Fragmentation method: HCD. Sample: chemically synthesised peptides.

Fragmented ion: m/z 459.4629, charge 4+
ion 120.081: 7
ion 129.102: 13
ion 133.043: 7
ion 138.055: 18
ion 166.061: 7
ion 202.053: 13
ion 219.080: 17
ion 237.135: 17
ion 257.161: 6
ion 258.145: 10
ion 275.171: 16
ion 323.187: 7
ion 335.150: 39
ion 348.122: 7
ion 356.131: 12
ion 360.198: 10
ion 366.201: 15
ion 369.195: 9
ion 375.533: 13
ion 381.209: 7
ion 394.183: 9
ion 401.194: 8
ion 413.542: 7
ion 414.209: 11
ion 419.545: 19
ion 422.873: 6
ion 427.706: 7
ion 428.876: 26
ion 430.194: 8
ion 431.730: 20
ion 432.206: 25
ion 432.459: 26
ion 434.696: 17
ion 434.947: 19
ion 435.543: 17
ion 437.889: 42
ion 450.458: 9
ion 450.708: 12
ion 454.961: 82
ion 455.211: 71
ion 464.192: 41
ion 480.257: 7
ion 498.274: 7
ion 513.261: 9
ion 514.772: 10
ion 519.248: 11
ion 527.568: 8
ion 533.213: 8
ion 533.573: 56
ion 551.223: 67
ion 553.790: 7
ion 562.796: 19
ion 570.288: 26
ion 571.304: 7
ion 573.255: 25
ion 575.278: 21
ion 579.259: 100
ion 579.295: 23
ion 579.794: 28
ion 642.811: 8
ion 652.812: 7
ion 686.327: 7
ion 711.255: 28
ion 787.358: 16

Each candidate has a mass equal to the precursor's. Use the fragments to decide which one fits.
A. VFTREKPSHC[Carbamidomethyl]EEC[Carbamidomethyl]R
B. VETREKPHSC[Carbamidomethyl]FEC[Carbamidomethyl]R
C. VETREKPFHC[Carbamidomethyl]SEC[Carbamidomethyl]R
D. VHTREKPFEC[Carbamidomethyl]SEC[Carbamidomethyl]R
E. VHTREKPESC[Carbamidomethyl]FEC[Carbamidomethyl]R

Best fit: D
b and y ions matched in the spectrum: 4 for A, 4 for B, 11 for C, 14 for D and 6 for E.

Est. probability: 99%
Assigned peaks: 335.15 [y2] | 464.19 [y3] | 551.22 [y4] | 711.26 [y5] | 356.13 [y5++] | 533.57 [y12+++] | 579.26 [y13+++] | 434.70 [y13++++] | 237.14 [b2] | 498.27 [b8++] | 562.80 [b9++] | 375.53 [b9+++] | 642.81 [b10++] | 428.88 [b10+++] | 686.33 [b11++] | 533.21 [y4-H2O] | 553.79 [b9-H2O++] | 454.96 [p-H2O++++] | 455.21 [p-NH3++++] | 258.15 [int EK] | 120.08 [F immonium] | 133.04 [C(cam) immonium] | 434.95 [y13++++ M+1]